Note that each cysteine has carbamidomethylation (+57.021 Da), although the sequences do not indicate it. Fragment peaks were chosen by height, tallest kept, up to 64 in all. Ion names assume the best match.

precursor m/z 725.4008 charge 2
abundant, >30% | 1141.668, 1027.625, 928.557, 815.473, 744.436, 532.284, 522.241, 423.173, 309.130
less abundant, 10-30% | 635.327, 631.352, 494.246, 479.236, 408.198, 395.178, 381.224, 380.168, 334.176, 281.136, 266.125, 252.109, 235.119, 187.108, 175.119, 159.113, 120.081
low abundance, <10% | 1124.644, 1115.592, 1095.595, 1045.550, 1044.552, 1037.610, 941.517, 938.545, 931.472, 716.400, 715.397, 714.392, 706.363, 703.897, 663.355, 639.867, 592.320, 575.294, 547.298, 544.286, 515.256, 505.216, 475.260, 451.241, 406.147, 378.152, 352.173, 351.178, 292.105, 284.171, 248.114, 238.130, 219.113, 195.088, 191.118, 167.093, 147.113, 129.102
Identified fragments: 175.119 is y1 +R; 475.260 is y5; 532.284 is y6 +G; 631.352 is y7 +V; 744.436 is y8 +L; 815.473 is y9 +A; 928.557 is y10 +I; 1027.625 is y11 +V; 1141.668 is y12 +N; 639.867 is y13²⁺ +H; 309.130 is b3 +[Carbamyl]-AGH; 423.173 is b4 +N; 522.241 is b5 +V; 635.327 is b6 +I; 706.363 is b7 +A; 515.256 is y6-NH3; 1124.644 is y12-NH3; 406.147 is b4-NH3; 505.216 is b5-NH3; 281.136 is a3; 395.178 is a4; 494.246 is a5; 716.400 is precursor-H2O²⁺; 167.093 is int(GH-CO); 195.088 is int(GH); 252.109 is int(HN); 351.178 is int(HNV); 408.198 is int(GHNV)
Proposed peptide: [Carbamyl]-AGHNVIALVGGATAR
P(correct): 0.99
Monoisotopic mass: 1448.7848 Da | Error: +1.5 ppm | Bond coverage: 10 of 14 | Protein match: Tyrosine--tRNA ligase, mitochondrial (YARS2, Q9Y2Z4) | Neutral mass: 1448.787 Da | Order not fixed by the main ion series: A1-G2, G11-A14

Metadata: In terms of species, the sample is from Homo sapiens. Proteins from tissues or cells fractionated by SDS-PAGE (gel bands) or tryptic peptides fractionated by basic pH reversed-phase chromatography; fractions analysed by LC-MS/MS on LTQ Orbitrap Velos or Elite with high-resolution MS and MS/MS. Sample details: clinical group: histologically normal; time: adult; material: CD4+ T cells; extract: basic reversed-phase peptide fractionation; method: basic reversed-phase fractionation, LTQ Orbitrap Elite; fraction: 13. Digestion: trypsin. Fragmentation | HCD.